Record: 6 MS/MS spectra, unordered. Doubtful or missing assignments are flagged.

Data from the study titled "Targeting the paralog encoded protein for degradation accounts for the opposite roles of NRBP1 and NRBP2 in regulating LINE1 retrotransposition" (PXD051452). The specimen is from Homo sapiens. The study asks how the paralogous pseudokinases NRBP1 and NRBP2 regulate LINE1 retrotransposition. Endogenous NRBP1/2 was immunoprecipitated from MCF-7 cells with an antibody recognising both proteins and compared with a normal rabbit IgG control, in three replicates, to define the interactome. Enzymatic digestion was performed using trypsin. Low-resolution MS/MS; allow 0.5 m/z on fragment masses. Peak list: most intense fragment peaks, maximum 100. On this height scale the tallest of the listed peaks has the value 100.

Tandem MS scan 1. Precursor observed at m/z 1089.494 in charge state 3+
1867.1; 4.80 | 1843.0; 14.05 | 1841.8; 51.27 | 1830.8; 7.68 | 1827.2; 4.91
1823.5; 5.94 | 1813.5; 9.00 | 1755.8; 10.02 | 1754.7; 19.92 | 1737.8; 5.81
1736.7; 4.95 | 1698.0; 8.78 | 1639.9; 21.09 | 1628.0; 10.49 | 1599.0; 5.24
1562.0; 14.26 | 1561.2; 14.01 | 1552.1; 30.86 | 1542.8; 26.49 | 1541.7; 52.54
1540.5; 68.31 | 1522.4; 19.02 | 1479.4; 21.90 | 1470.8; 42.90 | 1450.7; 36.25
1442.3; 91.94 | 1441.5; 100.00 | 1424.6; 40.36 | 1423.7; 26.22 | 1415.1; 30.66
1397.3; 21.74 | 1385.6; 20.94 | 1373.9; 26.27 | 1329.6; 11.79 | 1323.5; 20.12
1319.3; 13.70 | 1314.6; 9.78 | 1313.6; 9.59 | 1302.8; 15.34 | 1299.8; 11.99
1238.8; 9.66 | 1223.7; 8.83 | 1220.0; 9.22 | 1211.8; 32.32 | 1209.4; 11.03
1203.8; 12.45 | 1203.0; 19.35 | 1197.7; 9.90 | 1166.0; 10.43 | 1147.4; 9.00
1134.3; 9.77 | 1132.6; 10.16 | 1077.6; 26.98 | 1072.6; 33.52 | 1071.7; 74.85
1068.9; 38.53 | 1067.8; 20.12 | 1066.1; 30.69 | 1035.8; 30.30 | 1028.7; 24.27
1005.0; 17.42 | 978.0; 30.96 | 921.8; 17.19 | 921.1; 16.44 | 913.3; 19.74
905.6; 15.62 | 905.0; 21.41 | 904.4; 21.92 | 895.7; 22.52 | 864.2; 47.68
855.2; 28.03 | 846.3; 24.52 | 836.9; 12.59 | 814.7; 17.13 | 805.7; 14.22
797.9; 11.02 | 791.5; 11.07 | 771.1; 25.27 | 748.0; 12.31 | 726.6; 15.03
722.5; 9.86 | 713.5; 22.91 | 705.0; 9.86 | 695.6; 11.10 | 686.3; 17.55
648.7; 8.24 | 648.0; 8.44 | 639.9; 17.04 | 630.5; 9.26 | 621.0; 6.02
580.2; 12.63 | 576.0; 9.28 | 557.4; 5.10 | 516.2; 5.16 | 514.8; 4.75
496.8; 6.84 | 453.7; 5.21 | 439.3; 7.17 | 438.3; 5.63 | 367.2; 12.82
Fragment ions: 439.3: y7 2+, 705.0: y11 2+, 805.7: y13 2+, 913.3: y15 2+, 978.0: y16 2+, 1220.0: y20 2+, 1423.7: b12-NH3
Peptide: EPNLEPM(ox)VEKQESENSC(cam)NKEEEPVFTR via the M+1 peak
Posterior probability: 25%
Next best: none

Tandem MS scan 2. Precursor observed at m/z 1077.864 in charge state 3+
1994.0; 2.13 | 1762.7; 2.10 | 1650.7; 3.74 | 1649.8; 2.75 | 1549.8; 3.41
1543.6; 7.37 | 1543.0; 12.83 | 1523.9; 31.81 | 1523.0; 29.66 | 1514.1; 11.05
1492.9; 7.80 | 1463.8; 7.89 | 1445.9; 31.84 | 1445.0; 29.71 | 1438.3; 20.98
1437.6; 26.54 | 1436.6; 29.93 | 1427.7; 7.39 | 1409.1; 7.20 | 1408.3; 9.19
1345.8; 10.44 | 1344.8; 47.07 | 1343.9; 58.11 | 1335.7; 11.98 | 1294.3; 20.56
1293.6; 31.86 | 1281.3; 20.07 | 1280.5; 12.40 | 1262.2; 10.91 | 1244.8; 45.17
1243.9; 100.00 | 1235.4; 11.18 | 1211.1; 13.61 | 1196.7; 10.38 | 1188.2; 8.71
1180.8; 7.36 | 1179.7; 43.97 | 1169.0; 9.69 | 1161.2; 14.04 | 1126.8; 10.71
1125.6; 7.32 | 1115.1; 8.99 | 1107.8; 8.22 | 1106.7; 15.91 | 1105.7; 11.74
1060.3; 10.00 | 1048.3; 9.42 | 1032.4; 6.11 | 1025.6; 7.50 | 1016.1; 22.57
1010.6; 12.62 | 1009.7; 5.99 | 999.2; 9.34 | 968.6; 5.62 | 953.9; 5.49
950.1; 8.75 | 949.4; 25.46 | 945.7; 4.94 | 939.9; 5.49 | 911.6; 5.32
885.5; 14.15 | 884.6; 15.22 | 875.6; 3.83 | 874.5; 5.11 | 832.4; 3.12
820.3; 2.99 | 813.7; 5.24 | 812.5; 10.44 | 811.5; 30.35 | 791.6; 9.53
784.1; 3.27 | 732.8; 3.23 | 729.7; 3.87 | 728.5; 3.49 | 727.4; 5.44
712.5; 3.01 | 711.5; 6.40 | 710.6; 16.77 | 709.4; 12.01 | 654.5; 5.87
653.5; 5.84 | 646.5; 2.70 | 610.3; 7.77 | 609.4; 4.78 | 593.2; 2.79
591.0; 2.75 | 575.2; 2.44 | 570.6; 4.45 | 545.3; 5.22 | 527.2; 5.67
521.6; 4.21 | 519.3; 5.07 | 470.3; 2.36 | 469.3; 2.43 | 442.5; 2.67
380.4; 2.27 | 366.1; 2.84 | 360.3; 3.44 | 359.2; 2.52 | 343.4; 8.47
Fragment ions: 343.4: y3, 359.2: b4, 442.5: y4, 527.2: b6-H2O, 545.3: b6, 646.5: b7, 653.5: y7, 710.6: y8, 711.5: y8 isotope, 791.6: y17 2+, 811.5: y9, 812.5: y9 isotope, 874.5: b9, 884.6: y19 2+, 949.4: y20 2+, 1048.3: y22 2+, 1105.7: y23 2+, 1125.6: y12, 1161.2: b23 2+, 1196.7: y13, 1235.4: b12 or y25-NH3 2+, 1243.9: y25 2+, 1293.6: y26 2+, 1343.9: y27 2+, 1408.3: y28 2+, 1436.6: y29 2+ or y16-NH3, 1445.0: b30 2+, 1463.8: b14, 1523.0: y31 2+, 1543.0: b32 2+, 1649.8: b16
Peptide: SVGDGETVEFDVVEGEKGAEATNVTGPGGVPVK via the M+1 peak
Posterior probability: 90%
Next best: SVGDGETVEFDVVEGEKGAEATN(deam)VTGPGGVPVK (confidence 10%)
Deamidation and a 13C precursor both add about 1 Da.
Bonds covered: 21 of 32

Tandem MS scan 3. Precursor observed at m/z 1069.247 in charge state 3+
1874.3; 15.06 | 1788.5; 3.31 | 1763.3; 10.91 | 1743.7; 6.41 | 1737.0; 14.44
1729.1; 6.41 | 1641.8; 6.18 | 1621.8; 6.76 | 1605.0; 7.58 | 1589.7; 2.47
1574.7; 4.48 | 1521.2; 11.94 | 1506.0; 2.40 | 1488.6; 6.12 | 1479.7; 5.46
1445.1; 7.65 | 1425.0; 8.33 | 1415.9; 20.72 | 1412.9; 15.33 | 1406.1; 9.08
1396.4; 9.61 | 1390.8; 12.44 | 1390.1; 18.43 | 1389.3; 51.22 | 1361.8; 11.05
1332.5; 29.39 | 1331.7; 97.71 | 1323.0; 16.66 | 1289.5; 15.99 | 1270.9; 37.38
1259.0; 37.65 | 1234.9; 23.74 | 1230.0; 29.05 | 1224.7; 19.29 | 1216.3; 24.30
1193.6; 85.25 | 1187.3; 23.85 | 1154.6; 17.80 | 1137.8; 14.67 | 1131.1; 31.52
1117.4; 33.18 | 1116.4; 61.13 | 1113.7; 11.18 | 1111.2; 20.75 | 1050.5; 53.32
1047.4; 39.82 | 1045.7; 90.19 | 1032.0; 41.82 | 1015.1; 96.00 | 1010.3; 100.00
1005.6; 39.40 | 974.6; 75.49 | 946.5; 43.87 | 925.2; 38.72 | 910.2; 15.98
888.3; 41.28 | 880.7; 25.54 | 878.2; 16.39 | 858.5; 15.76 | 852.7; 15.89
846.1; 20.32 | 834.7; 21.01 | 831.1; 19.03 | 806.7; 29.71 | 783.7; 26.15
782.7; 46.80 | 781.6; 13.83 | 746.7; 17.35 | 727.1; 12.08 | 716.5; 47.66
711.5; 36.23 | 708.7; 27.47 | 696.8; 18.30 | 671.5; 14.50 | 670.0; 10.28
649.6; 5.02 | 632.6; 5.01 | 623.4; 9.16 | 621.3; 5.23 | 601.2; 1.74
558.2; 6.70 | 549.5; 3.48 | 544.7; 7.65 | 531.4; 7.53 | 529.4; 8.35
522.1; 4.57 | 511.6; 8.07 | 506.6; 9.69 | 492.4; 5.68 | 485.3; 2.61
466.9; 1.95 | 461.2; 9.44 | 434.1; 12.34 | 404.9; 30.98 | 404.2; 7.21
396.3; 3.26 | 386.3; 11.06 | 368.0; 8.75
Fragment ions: 549.5: y12 2+, 623.4: b6-H2O, 781.6: b8-H2O, 834.7: b18 2+, 888.3: y30 3+, 946.5: b9, 974.6: y22 2+, 1010.3: y23 2+, 1045.7: y24 2+ or b10, 1131.1: y26 2+, 1323.0: y30-H2O 2+, 1331.7: y30 2+, 1389.3: y31 2+, 1415.9: y32-H2O 2+, 1425.0: y32 2+
Peptide: (+26)-AFLADPSAFVAAAPVAAATTAAPAAAAAPAKVEAK
Posterior probability: 35%
Next best: none

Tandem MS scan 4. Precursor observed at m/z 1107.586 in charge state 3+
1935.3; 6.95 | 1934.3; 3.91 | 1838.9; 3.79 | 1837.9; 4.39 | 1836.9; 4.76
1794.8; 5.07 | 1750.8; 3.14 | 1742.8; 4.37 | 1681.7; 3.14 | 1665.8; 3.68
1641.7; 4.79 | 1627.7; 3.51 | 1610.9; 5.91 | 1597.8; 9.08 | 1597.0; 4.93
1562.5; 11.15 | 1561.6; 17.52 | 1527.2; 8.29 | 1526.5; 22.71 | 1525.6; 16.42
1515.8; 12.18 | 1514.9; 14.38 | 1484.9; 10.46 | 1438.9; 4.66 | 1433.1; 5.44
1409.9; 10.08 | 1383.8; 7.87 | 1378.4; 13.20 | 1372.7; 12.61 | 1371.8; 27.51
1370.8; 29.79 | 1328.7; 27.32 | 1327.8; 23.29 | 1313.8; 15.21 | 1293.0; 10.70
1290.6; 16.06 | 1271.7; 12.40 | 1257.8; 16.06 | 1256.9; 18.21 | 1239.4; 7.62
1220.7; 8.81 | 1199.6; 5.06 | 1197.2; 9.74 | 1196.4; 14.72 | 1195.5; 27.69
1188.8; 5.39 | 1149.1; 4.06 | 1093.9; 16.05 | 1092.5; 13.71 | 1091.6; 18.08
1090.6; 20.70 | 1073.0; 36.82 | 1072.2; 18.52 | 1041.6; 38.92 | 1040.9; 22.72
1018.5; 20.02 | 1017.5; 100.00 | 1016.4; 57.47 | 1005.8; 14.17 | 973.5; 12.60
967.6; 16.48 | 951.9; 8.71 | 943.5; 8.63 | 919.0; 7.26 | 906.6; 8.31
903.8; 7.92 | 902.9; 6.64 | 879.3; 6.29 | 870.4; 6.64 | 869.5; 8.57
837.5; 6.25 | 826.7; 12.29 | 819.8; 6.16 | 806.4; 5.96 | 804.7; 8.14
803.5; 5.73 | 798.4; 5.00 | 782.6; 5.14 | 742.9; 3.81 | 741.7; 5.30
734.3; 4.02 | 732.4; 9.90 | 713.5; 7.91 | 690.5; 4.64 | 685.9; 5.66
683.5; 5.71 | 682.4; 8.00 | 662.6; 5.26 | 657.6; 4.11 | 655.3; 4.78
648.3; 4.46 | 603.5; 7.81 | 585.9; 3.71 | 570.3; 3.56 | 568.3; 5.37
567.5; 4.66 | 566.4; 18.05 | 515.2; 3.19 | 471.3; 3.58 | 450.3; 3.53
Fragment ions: 566.4: y5, 567.5: y5 isotope, 657.6: y12 2+, 713.5: y6, 826.7: y7, 919.0: y17 2+, 973.5: y8, 1016.4: y19 2+, 1017.5: y28 3+, 1073.0: y9 or b21-H2O 2+, 1195.5: y22 2+, 1256.9: y11, 1257.8: y11 isotope, 1290.6: b12, 1313.8: y12, 1370.8: y13, 1371.8: y13 isotope, 1378.4: b26 2+, 1484.9: b14, 1525.6: y28 2+, 1597.0: y15, 1934.3: y18
Peptide: TVAPSTC(cam)SKPTC(cam)PPPE(me)LLGGPSVFIFPPKPK
Posterior probability: 85%
Next best: none
Bonds covered: 13 of 30

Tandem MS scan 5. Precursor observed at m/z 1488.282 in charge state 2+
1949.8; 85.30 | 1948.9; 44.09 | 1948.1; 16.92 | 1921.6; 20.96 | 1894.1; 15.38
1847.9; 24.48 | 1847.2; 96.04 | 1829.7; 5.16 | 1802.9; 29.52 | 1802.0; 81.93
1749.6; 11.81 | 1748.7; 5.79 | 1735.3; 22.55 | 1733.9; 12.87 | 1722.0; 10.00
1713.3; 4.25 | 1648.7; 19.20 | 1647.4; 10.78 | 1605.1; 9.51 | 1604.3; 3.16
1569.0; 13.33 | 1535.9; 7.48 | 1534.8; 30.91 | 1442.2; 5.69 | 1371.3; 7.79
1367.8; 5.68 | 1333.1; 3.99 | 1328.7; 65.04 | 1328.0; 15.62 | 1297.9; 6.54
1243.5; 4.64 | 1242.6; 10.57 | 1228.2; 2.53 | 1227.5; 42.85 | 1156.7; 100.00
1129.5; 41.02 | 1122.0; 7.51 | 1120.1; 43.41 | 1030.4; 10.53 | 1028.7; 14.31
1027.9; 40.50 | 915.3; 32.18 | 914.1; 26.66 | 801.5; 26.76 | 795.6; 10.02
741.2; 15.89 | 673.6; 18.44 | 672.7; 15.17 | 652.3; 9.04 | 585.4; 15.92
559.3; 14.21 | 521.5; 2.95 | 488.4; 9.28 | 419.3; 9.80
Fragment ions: 488.4: y5, 559.3: y6, 672.7: y7, 741.2: b8, 801.5: y8, 1027.9: y10, 1028.7: y10 isotope, 1030.4: b11, 1129.5: b12, 1156.7: y11, 1227.5: y12, 1242.6: b13, 1243.5: b13 isotope, 1297.9: y24 2+, 1328.7: y13, 1333.1: y25 2+, 1534.8: b15, 1535.9: b15 isotope, 1605.1: y15, 1733.9: y16, 1748.7: b17, 1802.0: b18-H2O, 1802.9: b18-H2O isotope, 1847.2: y17, 1948.9: b19
Peptide: (+26)-VGAGAPVYM(ox)AAVLEYLTAEILELAGNAAR
Posterior probability: 80%
Next best: none

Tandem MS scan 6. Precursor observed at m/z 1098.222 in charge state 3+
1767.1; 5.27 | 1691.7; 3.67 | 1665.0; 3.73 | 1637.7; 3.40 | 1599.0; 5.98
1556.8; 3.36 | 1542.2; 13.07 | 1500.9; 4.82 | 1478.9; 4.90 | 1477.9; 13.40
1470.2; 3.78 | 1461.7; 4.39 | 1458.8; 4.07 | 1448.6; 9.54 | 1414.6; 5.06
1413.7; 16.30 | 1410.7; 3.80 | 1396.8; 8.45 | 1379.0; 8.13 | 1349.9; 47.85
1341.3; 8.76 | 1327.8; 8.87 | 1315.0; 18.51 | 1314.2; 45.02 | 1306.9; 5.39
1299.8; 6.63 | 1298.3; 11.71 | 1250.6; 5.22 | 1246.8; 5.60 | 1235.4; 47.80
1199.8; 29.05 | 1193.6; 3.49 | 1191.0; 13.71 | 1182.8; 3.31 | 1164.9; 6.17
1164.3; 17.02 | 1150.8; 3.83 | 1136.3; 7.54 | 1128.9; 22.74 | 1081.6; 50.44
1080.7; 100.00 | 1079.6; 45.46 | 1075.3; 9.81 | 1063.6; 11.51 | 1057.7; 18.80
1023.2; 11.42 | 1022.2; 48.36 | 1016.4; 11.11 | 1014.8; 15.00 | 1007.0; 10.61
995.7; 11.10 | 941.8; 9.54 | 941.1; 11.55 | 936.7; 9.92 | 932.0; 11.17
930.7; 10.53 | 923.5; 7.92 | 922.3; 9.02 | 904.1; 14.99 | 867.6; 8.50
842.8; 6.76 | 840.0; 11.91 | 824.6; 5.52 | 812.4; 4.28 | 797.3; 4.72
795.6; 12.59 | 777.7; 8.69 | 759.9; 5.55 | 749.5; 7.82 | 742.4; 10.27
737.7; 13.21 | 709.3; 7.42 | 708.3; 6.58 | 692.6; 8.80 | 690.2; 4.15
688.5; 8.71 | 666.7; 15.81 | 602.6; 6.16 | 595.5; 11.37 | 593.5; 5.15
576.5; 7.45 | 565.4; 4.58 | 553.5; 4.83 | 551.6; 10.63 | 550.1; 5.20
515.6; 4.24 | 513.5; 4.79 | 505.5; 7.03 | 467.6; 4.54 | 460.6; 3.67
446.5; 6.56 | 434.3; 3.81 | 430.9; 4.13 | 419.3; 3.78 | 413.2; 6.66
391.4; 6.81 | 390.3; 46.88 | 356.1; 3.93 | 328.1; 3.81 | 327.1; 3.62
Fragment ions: 595.5: b5, 797.3: y7, 824.6: b8, 1022.2: y22 2+, 1057.7: y23 2+, 1128.9: y25 2+, 1164.3: y26 2+, 1199.8: y27 2+, 1235.4: y28 2+, 1250.6: b14, 1314.2: y30 2+, 1349.9: y31 2+, 1413.7: y32 2+, 1477.9: y33 2+, 1542.2: y34 2+, 1556.8: y16
Peptide: (+26)-LAQQQASAAAAAAAATAAATAATTTSAGVSHQNPSK
Posterior probability: 35%
Next best: none